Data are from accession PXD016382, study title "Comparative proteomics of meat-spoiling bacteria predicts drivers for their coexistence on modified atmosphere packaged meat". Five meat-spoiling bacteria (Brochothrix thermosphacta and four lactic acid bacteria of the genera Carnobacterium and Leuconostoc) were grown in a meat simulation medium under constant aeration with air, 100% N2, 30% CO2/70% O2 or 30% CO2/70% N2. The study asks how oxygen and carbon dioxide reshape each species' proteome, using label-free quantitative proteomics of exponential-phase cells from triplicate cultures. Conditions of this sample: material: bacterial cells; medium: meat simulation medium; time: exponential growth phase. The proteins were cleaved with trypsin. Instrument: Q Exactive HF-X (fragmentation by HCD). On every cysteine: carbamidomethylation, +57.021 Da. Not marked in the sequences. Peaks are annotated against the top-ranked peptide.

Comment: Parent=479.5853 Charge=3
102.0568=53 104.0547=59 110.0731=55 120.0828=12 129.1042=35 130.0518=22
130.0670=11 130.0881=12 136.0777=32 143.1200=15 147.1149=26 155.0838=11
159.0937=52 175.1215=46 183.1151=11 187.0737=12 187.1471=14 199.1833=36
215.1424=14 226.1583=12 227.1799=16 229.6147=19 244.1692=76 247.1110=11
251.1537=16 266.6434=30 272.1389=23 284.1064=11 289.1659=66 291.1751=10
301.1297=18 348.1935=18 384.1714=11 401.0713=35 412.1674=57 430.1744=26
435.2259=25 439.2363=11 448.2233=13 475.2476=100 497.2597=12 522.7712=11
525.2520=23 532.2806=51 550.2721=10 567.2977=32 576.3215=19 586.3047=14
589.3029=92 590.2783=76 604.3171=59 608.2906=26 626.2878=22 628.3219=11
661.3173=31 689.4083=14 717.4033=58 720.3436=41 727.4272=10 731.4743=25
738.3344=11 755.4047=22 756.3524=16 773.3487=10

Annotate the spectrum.
imm(M) at 104.05 | imm(F) at 120.08 | y1-H2O at 129.10 | y1-NH3 at 130.09 | y1 at 147.11 | y6++ at 266.64 | y4 at 348.19 | y5 at 435.23 | b4 at 448.22 | y6 at 532.28 | a6 at 576.32 | b6-H2O at 586.30 | y7 at 589.30 | b6 at 604.32 | a7 at 689.41 | b7 at 717.40 | y8 at 720.34

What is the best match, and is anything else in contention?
{"KGDFVGIMGPSGSGK": 0.99}

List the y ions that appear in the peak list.
y1, y4, y5, y6, y7 and y8.

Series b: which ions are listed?
b4, b6 and b7.